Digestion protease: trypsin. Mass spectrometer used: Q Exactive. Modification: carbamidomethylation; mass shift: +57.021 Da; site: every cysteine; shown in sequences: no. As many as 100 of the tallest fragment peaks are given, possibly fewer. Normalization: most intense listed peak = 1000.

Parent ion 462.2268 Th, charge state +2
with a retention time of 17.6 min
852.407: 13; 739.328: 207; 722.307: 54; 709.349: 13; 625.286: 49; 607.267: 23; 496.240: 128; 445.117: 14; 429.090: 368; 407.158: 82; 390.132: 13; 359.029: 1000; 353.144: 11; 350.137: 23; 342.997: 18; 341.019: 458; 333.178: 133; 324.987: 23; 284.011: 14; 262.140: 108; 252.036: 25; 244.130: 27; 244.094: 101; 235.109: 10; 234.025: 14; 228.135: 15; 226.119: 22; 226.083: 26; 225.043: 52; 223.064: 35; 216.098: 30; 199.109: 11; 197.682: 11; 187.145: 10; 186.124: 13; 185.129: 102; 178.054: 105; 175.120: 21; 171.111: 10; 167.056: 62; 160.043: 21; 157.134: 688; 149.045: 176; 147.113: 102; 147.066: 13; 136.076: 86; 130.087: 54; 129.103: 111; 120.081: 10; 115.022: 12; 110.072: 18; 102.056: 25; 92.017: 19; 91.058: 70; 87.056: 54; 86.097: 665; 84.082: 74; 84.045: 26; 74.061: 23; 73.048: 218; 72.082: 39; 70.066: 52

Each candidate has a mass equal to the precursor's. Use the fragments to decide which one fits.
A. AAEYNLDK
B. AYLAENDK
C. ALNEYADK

The answer is ALNEYADK, option C.

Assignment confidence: 0.99
Fragment matches: 147.113: y1; 262.140: y2; 333.178: y3; 496.240: y4; 625.286: y5; 739.328: y6; 852.407: y7; 185.129: b2; 129.103: y1-18; 130.087: y1-17; 244.130: y2-18; 722.307: y6-17; 157.134: a2; 216.098: internal NE-28; 226.083: internal NE-18; 228.135: internal LN; 235.109: internal YA; 244.094: internal NE; 350.137: internal YAD; 407.158: internal NEY; 84.045: Imm-E-18; 84.082: Imm-K-17; 86.097: Imm-L/I; 87.056: Imm-N; 102.056: Imm-E; 136.076: Imm-Y